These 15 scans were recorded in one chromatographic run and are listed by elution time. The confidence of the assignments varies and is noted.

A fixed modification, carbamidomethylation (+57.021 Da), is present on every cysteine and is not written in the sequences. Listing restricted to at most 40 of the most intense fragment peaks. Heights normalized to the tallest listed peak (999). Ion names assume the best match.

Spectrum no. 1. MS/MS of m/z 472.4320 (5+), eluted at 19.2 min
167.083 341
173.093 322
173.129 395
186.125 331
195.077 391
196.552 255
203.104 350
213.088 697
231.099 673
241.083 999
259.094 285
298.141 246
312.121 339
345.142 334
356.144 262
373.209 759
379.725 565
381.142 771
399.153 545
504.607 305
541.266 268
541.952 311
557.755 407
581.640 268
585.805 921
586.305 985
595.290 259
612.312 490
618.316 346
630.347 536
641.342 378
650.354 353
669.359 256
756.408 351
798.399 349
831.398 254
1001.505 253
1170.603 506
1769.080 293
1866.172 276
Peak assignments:
y3 +PEK 373.209
y5 +KE 630.347
y6++ +K 379.725
y10 1170.603
y10++ 585.805
y13++ +NVK 756.408
y13+++ 504.607
b2 +EE 259.094
y11-NH3++ 641.342
b2-H2O 241.083
b3-H2O 312.121
b4-H2O 399.153
a2 231.099
internal PAE 298.141
internal TEN 345.142
internal EPE 356.144
internal PAEDK 541.266
internal PAEDKK 669.359
y10++ isotope 586.305
Possible identities:
1) EEASAETENVKPAEDKKEPEK - 90%
Bonds covered: 6 of 20

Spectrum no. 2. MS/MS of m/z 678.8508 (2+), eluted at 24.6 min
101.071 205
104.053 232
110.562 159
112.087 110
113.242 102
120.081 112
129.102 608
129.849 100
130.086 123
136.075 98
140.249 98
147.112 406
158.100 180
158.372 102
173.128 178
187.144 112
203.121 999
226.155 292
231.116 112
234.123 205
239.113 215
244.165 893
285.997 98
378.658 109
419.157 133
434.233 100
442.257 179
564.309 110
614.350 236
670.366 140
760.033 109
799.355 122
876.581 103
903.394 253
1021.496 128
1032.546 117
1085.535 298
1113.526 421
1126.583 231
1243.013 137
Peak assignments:
y1 +K 147.112
y2 +P 244.165
y10 1126.583
b2 +MV 231.116
b8 903.394
b10 +PL 1113.526
y1-H2O 129.102
y1-NH3 130.086
y2-H2O 226.155
a2 203.121
a10 1085.535
Imm-Q 101.071
Imm-M 104.053
Imm-R-NH3 112.087
Possible identities:
1) MVADDSRQPLPK - 90%
Bonds covered: 4 of 11

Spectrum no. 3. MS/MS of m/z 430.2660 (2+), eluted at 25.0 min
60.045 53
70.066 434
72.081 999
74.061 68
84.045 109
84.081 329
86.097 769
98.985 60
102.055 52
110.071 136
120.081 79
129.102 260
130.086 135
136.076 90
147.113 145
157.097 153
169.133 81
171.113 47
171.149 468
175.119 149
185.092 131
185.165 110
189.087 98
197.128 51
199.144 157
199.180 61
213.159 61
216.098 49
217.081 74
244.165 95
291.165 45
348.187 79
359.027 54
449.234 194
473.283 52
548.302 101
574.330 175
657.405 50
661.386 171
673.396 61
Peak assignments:
y1 +K 147.113
y3 +GS 291.165
y4 +G 348.187
y5 +T 449.234
y6 +V 548.302
y7 +I 661.386
b2 +VV 199.144
y1-H2O 129.102
y1-NH3 130.086
a2 171.149
internal VI-CO 185.165
internal VI 213.159
internal TGG 216.098
Imm-S 60.045
Imm-V 72.081
Imm-T 74.061
Imm-K-NH3 84.081
Imm-L/I 86.097
Possible identities:
1) VVIVTGGSK - 99%
Bonds covered: 6 of 8

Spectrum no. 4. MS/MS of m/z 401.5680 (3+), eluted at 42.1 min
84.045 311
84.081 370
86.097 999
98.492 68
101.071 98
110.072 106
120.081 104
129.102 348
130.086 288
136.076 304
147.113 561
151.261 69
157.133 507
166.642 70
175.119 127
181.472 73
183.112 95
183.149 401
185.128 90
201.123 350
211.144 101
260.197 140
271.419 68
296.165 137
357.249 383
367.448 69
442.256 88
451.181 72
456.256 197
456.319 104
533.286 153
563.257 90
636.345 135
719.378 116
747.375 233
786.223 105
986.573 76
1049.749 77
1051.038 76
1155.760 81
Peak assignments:
y1 +K 147.113
y2 +L 260.197
y3 +P 357.249
y4 +V 456.319
b2 +AI 185.128
b4 +RD 456.256
b6 +YQ 747.375
y1-H2O 129.102
y1-NH3 130.086
a2 157.133
internal PL-CO 183.149
internal PL 211.144
internal RDYQ 563.257
Imm-Q-NH3 84.045
Imm-K-NH3 84.081
Imm-L/I 86.097
Imm-Q 101.071
Imm-Y 136.076
Possible identities:
1) AIRDYQVPLK - 99%
Bonds covered: 6 of 9

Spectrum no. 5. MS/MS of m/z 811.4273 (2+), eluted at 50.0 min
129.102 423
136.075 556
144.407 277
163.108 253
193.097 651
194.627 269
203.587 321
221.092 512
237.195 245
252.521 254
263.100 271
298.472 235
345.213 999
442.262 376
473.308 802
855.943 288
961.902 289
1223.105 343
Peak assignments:
y3 +PTK 345.213
y4 +K 473.308
b2 +GY 221.092
y1-H2O 129.102
a2 193.097
Imm-Y 136.075
Possible identities:
1) GYGSSEDIQVLKPTK - 60%

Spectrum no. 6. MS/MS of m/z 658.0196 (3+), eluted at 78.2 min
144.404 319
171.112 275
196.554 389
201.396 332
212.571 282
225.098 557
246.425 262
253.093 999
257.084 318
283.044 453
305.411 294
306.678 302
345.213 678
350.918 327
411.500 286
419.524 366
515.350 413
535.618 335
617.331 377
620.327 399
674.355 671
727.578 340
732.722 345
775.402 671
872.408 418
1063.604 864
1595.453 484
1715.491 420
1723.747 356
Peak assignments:
y6 617.331
y7 +G 674.355
y8 +T 775.402
y19+++ 620.327
Possible identities:
1) LVANQVASDVSLTGGSAVQR - 60%

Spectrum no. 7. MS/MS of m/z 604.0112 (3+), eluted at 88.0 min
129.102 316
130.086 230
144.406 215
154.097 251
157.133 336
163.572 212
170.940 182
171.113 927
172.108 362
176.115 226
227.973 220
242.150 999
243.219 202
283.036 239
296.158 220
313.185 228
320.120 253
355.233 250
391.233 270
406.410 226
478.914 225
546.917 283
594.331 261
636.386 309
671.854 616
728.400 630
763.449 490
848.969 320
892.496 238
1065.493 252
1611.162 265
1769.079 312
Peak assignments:
y12++ 671.854
y13++ +L 728.400
y16++ +GAL 848.969
b2 +LG 171.113
b3 +A 242.150
b4 +L 355.233
y1-H2O 129.102
y1-NH3 130.086
Possible identities:
1) LGALLALNGRDVENLNK - 90%
Bonds covered: 5 of 16

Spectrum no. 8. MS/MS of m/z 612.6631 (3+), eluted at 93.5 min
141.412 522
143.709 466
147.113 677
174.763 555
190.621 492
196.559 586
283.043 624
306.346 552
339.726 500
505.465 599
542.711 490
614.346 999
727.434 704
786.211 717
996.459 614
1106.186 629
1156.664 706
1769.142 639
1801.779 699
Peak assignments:
y1 +K 147.113
y6 614.346
y7 +L 727.434
b9 996.459
Possible identities:
1) LSEDVHESVLLLEAGPK - 90%
Bonds covered: 4 of 16

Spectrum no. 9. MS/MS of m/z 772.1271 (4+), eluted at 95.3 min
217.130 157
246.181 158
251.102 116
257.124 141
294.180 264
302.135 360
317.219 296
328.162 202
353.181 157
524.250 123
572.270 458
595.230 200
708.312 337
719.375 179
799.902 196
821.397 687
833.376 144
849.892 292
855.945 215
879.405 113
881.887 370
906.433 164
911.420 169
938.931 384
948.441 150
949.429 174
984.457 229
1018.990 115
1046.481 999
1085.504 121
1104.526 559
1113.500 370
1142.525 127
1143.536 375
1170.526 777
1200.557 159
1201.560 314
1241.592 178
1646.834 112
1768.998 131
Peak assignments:
y2 +FK 294.180
y7 879.405
y9 +PQ 1104.526
y10 +H 1241.592
y15++ 855.945
b3 +SVD 302.135
b7 833.376
y18-H2O++ 1018.990
Possible identities:
1) SVDYPRDPTTNEITAAIHPQLQDNDFK - 90%
Bonds covered: 7 of 26

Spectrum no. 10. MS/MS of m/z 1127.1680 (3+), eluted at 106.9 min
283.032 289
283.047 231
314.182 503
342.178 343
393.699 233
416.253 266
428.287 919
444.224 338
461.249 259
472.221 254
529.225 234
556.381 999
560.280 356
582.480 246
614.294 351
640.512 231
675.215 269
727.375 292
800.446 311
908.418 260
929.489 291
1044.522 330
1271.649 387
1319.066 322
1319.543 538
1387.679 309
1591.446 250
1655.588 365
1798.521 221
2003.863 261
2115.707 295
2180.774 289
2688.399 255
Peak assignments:
y4 428.287
y5 +K 556.381
y7 +ED 800.446
y8 +E 929.489
y9 +D 1044.522
y11 +NL 1271.649
y17 2003.863
b4 342.178
b6 +FA 560.280
b5-NH3 472.221
b7-NH3 614.294
b8-NH3 727.375
a4 314.182
Possible identities:
1) GGNIFAALSQSQSDDEDEEDNLDEEDKPAIK - 90%
Bonds covered: 9 of 30

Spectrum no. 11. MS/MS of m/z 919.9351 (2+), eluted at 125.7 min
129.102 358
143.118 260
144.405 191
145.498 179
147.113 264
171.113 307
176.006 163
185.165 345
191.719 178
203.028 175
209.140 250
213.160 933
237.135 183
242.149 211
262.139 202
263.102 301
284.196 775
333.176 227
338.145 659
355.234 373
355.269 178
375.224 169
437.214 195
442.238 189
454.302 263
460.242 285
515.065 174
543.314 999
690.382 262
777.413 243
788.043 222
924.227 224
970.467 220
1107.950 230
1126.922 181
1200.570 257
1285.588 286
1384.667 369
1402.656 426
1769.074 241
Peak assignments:
y1 +K 147.113
y3 +VE 375.224
y12 1402.656
b3 +AEH 338.145
b4 +V 437.214
b9 970.467
y1-H2O 129.102
Possible identities:
1) AEHVTAVDFMESFVEK - 90%
Bonds covered: 5 of 15

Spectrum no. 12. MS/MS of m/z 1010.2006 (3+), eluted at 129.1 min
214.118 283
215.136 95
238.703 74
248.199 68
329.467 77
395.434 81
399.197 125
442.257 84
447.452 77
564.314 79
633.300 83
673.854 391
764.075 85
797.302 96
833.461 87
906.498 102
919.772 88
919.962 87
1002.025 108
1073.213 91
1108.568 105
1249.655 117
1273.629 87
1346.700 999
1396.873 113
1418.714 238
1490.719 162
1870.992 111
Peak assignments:
y11 1249.655
y12 +P 1346.700
y12++ 673.854
y17 1870.992
y20++ +VDM 1108.568
b3 +AAA 214.118
b6 +AGG 399.197
internal TI 215.136
Possible identities:
1) AAAAGGVTTIVDMPLNSIPPTTTLGNFRDK - 60%

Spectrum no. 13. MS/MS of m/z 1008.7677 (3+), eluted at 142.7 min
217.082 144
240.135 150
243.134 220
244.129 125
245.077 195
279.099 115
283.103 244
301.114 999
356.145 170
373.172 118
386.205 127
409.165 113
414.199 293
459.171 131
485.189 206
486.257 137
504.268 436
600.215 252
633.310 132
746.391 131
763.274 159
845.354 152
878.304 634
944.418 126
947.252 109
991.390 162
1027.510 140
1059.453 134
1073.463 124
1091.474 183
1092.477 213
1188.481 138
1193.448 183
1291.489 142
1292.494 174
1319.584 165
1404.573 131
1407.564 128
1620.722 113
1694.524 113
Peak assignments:
y4 504.268
y5 +E 633.310
y6 +L 746.391
y9 +DDD 1091.474
y11 +DL 1319.584
y14 +SDV 1620.722
b3 +DGQ 301.114
b4 +L 414.199
b11 1291.489
b12 +L 1404.573
y2-H2O 243.134
y4-H2O 486.257
y9-H2O 1073.463
b3-H2O 283.103
a4 386.205
internal ED-CO 217.082
internal KD 244.129
internal ED 245.077
internal DY 279.099
internal PEE 356.145
internal EKD 373.172
internal DLDD 459.171
internal PEEE 485.189
internal PEEED 600.215
internal PEEEDY 763.274
y9 isotope 1092.477
b11 isotope 1292.494
Possible identities:
1) DGQLPEEEDYDLSDVDLDDDLEKDEL - 90%
Bonds covered: 9 of 25

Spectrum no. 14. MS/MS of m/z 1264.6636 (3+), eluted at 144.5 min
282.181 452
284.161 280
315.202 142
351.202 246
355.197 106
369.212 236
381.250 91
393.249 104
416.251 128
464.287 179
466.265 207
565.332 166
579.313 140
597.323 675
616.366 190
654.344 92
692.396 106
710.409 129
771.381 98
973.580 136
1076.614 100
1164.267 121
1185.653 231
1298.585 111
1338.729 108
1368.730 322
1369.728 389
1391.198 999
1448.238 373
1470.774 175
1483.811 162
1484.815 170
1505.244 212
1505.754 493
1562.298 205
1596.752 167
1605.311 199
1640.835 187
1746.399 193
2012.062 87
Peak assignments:
y3 +APK 315.202
y4 +T 416.251
y6 +SL 616.366
y9 +MLI 973.580
y11 +PD 1185.653
y14 +GLQ 1483.811
y26++ 1391.198
y28++ +DI 1505.244
y30++ +SI 1605.311
y31++ +A 1640.835
y33+++ +PI 1164.267
b3-H2O 284.161
b6-H2O 565.332
internal PIA 282.181
internal IPSG 355.197
internal PIAS 369.212
internal VPIA 381.250
internal PIASID 597.323
y14 isotope 1484.815
y28++ isotope 1505.754
Possible identities:
1) TTVPIASIDIPSGWDVEQGRADGLQPDMLISLTAPK - 90%
Bonds covered: 11 of 35

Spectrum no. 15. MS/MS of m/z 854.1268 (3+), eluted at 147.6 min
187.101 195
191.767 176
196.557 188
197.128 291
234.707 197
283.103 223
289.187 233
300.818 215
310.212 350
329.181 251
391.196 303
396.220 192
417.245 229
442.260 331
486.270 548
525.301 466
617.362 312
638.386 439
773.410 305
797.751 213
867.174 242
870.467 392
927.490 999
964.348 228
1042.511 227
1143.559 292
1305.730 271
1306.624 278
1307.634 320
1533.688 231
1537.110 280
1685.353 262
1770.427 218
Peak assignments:
y3 +AAK 289.187
y4 +Q 417.245
y8 773.410
y9 +P 870.467
y10 +G 927.490
y11 +D 1042.511
y12 +T 1143.559
y13 +Y 1306.624
b4 391.196
b6 +LL 617.362
b5-H2O 486.270
internal PV 197.128
internal LPV 310.212
internal LSQ 329.181
internal PVLSQ 525.301
internal PVLSQI 638.386
y13 isotope 1307.634
Possible identities:
1) TAAFLLPVLSQIYTDGPGDALQAAK - 90%
Bonds covered: 10 of 24

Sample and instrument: Sample: Sparus aurata. Conditions of this sample: material: liver; trial: overcrowding; time: 54 days. Digestion was done with trypsin. The instrument used was Q Exactive.